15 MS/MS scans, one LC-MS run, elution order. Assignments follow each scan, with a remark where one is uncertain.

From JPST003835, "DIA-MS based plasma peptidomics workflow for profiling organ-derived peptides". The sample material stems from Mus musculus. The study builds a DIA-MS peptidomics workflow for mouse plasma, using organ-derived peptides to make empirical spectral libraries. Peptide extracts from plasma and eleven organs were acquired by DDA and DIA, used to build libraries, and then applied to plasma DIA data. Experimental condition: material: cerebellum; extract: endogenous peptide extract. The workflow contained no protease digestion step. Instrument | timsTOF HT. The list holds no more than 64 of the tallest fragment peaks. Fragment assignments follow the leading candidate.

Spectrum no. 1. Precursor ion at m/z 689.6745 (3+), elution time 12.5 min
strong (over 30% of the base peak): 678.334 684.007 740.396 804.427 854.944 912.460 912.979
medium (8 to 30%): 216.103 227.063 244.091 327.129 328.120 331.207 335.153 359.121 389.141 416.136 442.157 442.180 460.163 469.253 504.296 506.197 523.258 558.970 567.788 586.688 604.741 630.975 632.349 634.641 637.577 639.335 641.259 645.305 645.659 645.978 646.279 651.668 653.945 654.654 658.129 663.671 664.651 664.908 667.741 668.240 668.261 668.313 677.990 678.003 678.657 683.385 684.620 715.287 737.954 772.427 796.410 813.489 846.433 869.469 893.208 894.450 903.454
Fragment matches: y11(2+) at 632.349; y13(2+) at 740.396; y14(2+) at 804.427; y15(2+) at 854.944; y16(2+) at 912.460; b2 at 244.091; b3 at 359.121; b4 at 460.163; y14-CH4SO(2+) at 772.427; y15-NH3(2+) at 846.433; y16-H2O(2+) at 903.454; b2-NH3 at 227.063; b4-H2O at 442.157; prec-NH3(3+) at 684.007
Possible peptides: {"DQDTQDTTATEKGLRM[Oxidation]LK": "90%"}
Precursor error: +3.2 ppm; Stretches of unproven order: D1-Q2, D6-T7, T8-K18

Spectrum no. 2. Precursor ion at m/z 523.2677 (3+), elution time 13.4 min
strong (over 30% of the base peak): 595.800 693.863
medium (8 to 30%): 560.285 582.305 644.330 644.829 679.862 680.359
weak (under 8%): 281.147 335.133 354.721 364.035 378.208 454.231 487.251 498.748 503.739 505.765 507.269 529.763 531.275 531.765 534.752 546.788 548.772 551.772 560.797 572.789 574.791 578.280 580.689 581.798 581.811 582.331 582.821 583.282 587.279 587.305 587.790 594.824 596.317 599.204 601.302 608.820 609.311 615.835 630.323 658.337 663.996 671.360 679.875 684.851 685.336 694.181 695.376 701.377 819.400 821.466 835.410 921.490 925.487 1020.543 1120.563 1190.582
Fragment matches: y2 at 281.147; y3 at 378.208; b7 at 835.410; b10(2+) at 531.765; b11(2+) at 560.285; b12 at 1190.582; b12(2+) at 595.800; b13(2+) at 644.330; b14(2+) at 693.863; b9-H2O(2+) at 487.251; b11-NH3(2+) at 551.772; b12-NH3(2+) at 587.279; b14-H2O(2+) at 684.851; b14-NH3(2+) at 685.336; b13(2+) 13C at 644.829
Possible peptides: {"KGNYSERVGAGAPVY": "90%"}
Precursor error: +1.4 ppm; Stretches of unproven order: K1-R7, V8-A10

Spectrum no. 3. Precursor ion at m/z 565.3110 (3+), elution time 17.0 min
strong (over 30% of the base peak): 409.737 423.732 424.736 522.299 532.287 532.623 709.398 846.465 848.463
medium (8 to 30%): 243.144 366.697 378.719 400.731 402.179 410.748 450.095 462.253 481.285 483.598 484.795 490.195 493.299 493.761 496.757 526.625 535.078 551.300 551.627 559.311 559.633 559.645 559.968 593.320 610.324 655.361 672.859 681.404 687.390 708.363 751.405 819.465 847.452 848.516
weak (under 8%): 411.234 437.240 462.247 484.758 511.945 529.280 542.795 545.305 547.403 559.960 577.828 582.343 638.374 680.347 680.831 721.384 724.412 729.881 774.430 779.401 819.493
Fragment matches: y6 at 751.405; y7 at 848.463; y7(2+) at 424.736; y9(2+) at 542.795; y11(2+) at 655.361; y11(3+) at 437.240; b5 at 610.324; b6 at 709.398; b7 at 846.465; b7(2+) at 423.732; b9(2+) at 529.280; y8-NH3(2+) at 484.758; y12-H2O(2+) at 724.412; y13-NH3(2+) at 774.430; b11-NH3(2+) at 680.347; b12-NH3(2+) at 729.881; a6 at 681.404; prec-H2O(3+) at 559.311; prec-NH3(3+) at 559.633; PQVH internal at 462.247; VRPQ internal at 481.285; prec-H2O(3+) 13C at 559.645
Possible peptides: {"EVRPQVHPNYRVTV": "90%"}
Precursor error: +3.1 ppm; Stretches of unproven order: E1-R3, P4-Q5, Y10-V14

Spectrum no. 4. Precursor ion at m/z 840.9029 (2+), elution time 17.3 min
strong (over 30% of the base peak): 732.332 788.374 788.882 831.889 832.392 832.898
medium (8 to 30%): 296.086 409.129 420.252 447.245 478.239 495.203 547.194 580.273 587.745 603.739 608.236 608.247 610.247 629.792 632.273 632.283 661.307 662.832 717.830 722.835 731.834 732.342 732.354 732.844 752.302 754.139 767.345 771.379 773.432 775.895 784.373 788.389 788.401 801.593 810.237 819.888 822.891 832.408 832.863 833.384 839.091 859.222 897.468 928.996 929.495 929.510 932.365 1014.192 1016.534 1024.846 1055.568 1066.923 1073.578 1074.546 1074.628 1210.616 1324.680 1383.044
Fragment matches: y9 at 929.510; y10 at 1016.534; y11 at 1073.578; y12 at 1210.616; y13 at 1324.680; y13(2+) at 662.832; y15(2+) at 784.373; b5 at 608.247; b7 at 752.302; b14(2+) at 731.834; b15(2+) at 788.374; y11-H2O at 1055.568; b11-NH3(2+) at 587.745; b14-H2O(2+) at 722.835; prec-H2O(2+) at 831.889; prec-NH3(2+) at 832.392; prec-NH3(2+) 13C at 832.898
Possible peptides: {"[Acetyl]-ANENHGSPREGASLLS": "99%"}
Precursor error: +2.9 ppm; Stretches of unproven order: N2-E3, P8-L14

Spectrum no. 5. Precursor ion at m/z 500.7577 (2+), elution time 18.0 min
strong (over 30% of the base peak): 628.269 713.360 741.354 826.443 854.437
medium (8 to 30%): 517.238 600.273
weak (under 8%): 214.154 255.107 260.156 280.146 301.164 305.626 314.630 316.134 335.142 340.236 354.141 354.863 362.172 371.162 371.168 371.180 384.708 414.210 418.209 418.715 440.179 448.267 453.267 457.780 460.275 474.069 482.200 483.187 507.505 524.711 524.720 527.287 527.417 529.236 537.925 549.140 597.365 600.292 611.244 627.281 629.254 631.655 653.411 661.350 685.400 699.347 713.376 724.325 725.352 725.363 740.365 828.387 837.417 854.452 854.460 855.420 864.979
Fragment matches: b6 at 371.168; b8 at 628.269; b9 at 741.354; b10 at 854.437; b7-H2O at 482.200; b8-NH3 at 611.244; b9-NH3 at 724.325; b10-NH3 at 837.417; a8 at 600.273; a9 at 713.360; a10 at 826.443
Possible peptides: {"GGAGGAEQLLGA": "90%"}
Precursor error: +2.3 ppm; Stretches of unproven order: G1-A6, E7-Q8, G11-A12

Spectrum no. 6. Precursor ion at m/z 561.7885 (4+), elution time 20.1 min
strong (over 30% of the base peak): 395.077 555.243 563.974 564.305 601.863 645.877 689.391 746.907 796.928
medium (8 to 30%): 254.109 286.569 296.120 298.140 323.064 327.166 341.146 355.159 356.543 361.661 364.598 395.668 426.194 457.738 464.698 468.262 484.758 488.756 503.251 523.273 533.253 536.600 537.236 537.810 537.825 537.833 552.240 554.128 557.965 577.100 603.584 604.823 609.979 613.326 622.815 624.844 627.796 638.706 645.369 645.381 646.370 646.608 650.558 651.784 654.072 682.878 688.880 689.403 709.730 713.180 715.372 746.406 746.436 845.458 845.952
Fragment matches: y9(2+) at 537.833; y11(2+) at 601.863; y12(2+) at 645.381; y13(2+) at 688.880; y14(2+) at 746.406; y15(2+) at 796.928; y16(2+) at 845.458; y16(3+) at 563.974; b4 at 355.159; b5 at 426.194; b6 at 555.243; b6-H2O at 537.236; a4 at 327.166; PAE internal at 298.140; y16(3+) 13C at 564.305; y16(2+) 13C at 845.952
Possible peptides: {"EAGPAEPTDSSGALQGGLRRFK": "90%"}
Precursor error: -2.0 ppm; Stretches of unproven order: E1-P4, G12-A13, L14-K22

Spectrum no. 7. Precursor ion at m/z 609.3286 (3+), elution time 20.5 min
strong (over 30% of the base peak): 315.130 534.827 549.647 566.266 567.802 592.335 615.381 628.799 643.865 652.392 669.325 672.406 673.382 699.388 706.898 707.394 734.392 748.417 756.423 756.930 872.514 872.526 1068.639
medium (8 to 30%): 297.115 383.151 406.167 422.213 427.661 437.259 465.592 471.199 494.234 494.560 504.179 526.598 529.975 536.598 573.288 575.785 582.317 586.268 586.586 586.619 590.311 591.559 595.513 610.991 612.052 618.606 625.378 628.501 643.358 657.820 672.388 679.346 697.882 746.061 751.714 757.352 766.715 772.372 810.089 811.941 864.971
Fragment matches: y6 at 615.381; y7 at 672.406; y9 at 872.514; y11 at 1068.639; y11(2+) at 534.827; y12(2+) at 592.335; y15(2+) at 756.423; b3 at 315.130; y14-H2O(2+) at 697.882; y16-NH3(2+) at 811.941; b3-H2O at 297.115
Possible peptides: {"DAQVQTDPVSIGPVGKSK": "90%"}
Precursor error: +3.2 ppm; Stretches of unproven order: D1-Q3, V4-T6, P8-V9, S10-I11, P13-K18

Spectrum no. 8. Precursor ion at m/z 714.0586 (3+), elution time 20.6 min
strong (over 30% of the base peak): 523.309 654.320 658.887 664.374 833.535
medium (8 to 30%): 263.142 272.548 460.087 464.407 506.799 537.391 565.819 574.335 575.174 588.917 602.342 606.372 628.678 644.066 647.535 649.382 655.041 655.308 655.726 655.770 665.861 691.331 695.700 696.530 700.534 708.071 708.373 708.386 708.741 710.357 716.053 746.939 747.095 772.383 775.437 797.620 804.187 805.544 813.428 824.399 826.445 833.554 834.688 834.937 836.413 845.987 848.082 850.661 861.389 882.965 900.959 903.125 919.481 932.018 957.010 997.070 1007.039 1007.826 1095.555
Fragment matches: y2 at 263.142; y8 at 824.399; y11 at 1095.555; y13(2+) at 654.320; y15(2+) at 772.383; y16(2+) at 836.413; y18(2+) at 957.010; b7 at 833.535; b9(2+) at 523.309; b11(2+) at 602.342; b12(2+) at 658.887; y9-H2O at 919.481; a7 at 805.544; prec-NH3(3+) at 708.386
Possible peptides: {"KVLKQVHPDTGISSKAMGIM": "90%"}
Precursor error: -0.2 ppm; Stretches of unproven order: K1-V2, L3-K4, V6-H7, P8-D9, T10-G11, S13-G18, I19-M20

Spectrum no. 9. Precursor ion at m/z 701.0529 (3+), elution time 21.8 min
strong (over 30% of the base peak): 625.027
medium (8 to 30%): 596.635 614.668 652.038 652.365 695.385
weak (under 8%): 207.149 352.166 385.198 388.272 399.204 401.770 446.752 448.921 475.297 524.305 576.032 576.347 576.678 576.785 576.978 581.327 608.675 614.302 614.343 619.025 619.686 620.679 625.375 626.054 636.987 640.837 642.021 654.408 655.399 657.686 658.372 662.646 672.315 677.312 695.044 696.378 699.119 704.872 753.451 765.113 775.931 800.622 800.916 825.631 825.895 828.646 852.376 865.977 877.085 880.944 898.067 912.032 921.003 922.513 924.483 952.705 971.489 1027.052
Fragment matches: y7(2+) at 475.297; y15(3+) at 625.027; b10(2+) at 576.785; b15(2+) at 921.003; y8-NH3(2+) at 524.305; prec-H2O(3+) at 695.044; prec-NH3(3+) at 695.385
Possible peptides: {"[Acetyl]-ADPRDKALQDYRKKLLE": "60%", "something unlisted": "40%"}

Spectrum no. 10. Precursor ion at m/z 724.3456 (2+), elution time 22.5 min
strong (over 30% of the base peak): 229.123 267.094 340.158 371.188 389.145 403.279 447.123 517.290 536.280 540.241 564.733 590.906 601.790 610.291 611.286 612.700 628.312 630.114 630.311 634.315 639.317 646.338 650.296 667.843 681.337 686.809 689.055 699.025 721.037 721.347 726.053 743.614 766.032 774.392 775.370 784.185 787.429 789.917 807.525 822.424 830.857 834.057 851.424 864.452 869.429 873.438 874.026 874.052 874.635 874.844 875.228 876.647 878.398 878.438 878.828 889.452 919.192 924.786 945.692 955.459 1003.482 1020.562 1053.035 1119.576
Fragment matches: y5 at 517.290; y6 at 646.338; y7 at 775.370; y9 at 1003.482; y11(2+) at 610.291; b2 at 229.123
Possible peptides: {"IDDTDLEEDAALK": "90%"}
Precursor error: +2.8 ppm; Stretches of unproven order: I1-D2, D3-T4, D5-L6, D9-K13

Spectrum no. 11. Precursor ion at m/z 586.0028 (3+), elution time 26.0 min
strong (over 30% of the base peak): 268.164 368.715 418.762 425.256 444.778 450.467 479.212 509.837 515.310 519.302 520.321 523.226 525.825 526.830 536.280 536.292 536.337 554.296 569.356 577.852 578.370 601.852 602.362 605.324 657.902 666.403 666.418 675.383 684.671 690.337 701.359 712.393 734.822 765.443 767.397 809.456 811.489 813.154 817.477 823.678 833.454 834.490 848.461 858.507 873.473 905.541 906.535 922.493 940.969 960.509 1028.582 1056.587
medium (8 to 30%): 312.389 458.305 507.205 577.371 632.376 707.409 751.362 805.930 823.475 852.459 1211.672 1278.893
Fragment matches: y4 at 458.305; y6 at 666.403; y8 at 834.490; y9 at 905.541; y12(2+) at 601.852; y15(3+) at 519.302; b5 at 554.296; b9 at 922.493; y8-NH3 at 817.477; b5-H2O at 536.280; b8-H2O at 833.454; b12-H2O(2+) at 605.324
Possible peptides: {"[Acetyl]-GTPKQPSLAPAHALGLR": "90%"}
Precursor error: +4.2 ppm; Stretches of unproven order: G1-T2, P3-Q5, P6-L8, P10-A11, H12-A13, L14-R17

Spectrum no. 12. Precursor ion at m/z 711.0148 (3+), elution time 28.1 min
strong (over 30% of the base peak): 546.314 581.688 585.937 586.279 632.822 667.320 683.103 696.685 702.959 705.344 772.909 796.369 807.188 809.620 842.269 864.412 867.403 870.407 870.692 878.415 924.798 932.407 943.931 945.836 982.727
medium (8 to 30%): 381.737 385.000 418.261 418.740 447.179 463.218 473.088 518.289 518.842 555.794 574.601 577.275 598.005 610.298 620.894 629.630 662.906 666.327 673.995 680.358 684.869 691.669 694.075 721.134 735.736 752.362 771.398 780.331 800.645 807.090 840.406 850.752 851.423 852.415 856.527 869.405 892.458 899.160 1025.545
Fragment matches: y7 at 851.423; y12(2+) at 632.822; b6 at 610.298; b7 at 667.320; b8 at 796.369; b9 at 867.403; b18(2+) at 878.415; b19(2+) at 943.931; b18-H2O(2+) at 869.405; prec-NH3(3+) at 705.344
Possible peptides: {"[Gln->pyro-Glu]-QRADVGGEAAGTAINHSHMLL": "90%"}
Precursor error: -2.4 ppm; Stretches of unproven order: Q1-G6, A10-I14, N15-H18

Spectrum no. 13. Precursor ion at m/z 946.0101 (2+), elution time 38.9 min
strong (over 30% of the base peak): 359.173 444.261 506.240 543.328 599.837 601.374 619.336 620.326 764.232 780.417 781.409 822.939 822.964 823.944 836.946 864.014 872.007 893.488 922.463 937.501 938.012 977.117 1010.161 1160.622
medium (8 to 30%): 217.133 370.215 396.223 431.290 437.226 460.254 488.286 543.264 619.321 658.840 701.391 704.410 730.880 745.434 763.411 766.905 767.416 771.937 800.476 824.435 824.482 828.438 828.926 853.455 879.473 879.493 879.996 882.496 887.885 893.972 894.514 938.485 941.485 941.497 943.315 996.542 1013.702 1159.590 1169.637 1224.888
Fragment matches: y4 at 431.290; y7 at 745.434; y8 at 882.496; y9 at 996.542; y10 at 1159.590; y15(2+) at 823.944; b4 at 359.173; b6 at 619.321; b13(2+) at 730.880; b14(2+) at 780.417; b15(2+) at 836.946; b16(2+) at 893.488; y12-H2O(2+) at 701.391; b15-NH3(2+) at 828.438; prec-NH3(2+) at 937.501; NHKG internal at 437.226; YNHK internal at 543.264
Possible peptides: {"MIGGLFIYNHKGEVLIS": "98%"}
Precursor error: -0.9 ppm; Stretches of unproven order: M1-I2, L5-F6, K11-E13

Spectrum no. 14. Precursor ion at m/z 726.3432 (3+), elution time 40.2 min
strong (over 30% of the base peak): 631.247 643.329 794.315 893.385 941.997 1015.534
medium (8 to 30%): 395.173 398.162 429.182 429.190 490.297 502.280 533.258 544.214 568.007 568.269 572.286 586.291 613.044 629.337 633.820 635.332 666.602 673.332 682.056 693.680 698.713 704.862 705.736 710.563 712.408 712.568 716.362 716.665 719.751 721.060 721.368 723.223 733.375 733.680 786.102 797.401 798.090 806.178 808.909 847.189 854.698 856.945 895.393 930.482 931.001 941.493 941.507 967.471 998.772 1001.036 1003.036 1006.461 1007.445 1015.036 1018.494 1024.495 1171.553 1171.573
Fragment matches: y3 at 429.190; y4 at 544.214; y5 at 631.247; y6 at 794.315; y7 at 893.385; y8 at 1006.461; b7 at 733.375; b9 at 967.471; b10 at 1024.495; b11 at 1171.573; b11(2+) at 586.291; y9-H2O(2+) at 568.269; b12-H2O(2+) at 633.820; b15-NH3(2+) at 808.909
Possible peptides: {"SIKTDSTFSGFLVYSDWHS": "99%"}
Precursor error: -1.6 ppm; Stretches of unproven order: S1-T7, F8-S9, W17-S19

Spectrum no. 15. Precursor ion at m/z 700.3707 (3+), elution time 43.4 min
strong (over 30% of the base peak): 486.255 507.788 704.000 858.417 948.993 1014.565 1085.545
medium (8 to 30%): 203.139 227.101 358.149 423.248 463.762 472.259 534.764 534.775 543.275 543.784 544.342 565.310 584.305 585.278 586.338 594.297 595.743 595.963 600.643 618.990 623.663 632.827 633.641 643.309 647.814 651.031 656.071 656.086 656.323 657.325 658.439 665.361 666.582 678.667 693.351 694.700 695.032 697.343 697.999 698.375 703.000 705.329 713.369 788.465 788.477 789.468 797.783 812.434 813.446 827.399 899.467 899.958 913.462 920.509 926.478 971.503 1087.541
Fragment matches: y2 at 203.139; y5 at 544.342; y7 at 788.465; y9 at 1014.565; y9(2+) at 507.788; y16(2+) at 920.509; b7 at 858.417; b8 at 971.503; b8(2+) at 486.255; b9 at 1085.545; b9(2+) at 543.275; b11(2+) at 656.323; b15(2+) at 899.467; b16(2+) at 948.993; b9-NH3(2+) at 534.764; b11-NH3(2+) at 647.814; prec-NH3(3+) at 694.700; PE internal at 227.101; prec-NH3(3+) 13C at 695.032
Possible peptides: {"MQLKPMEINPEMLNKVLA": "90%"}
Precursor error: -4.1 ppm; Stretches of unproven order: M1-Q2, L3-E7, P10-E11, M12-L13, N14-K15, L17-A18